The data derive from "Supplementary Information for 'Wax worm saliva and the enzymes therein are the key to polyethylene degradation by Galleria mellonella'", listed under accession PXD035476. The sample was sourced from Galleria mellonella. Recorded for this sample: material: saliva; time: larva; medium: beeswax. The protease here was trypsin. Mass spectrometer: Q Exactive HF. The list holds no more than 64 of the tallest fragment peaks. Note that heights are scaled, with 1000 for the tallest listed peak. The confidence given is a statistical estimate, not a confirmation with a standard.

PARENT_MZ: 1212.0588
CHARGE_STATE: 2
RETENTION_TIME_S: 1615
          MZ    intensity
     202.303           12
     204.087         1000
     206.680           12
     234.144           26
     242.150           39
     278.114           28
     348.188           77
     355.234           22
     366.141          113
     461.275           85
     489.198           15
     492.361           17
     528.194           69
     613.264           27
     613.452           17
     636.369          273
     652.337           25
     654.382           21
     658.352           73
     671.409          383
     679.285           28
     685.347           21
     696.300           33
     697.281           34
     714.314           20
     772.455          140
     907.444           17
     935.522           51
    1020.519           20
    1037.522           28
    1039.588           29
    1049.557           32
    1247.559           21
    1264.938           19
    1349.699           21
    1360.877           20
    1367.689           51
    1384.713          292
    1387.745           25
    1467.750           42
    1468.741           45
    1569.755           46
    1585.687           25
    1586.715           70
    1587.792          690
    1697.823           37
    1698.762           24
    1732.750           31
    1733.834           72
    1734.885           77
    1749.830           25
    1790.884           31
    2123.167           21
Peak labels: 234.14 y2, 348.19 y3, 461.28 y4, 671.41 y6, 772.46 y7, 935.52 y8, 1049.56 y9, 613.26 b5, 714.31 b6, 1037.52 b9, 654.38 y6-17, 696.30 b6-18, 697.28 b6-17, 1020.52 b9-17, 204.09 oxonium HexNAc, 366.14 oxonium HexHexNAc, 528.19 oxonium Hex2HexNAc, 1384.71 Y0, 1587.79 Y1, 1733.83 Y1+Fuc, 1790.88 Y2, 278.11 int(YN)
Candidate: ATYNYTPIINSK, glycosylated (about 1038 Da of glycan, composition uncertain)
Confidence: strong, 90%
Neutral mass: 2422.103 Da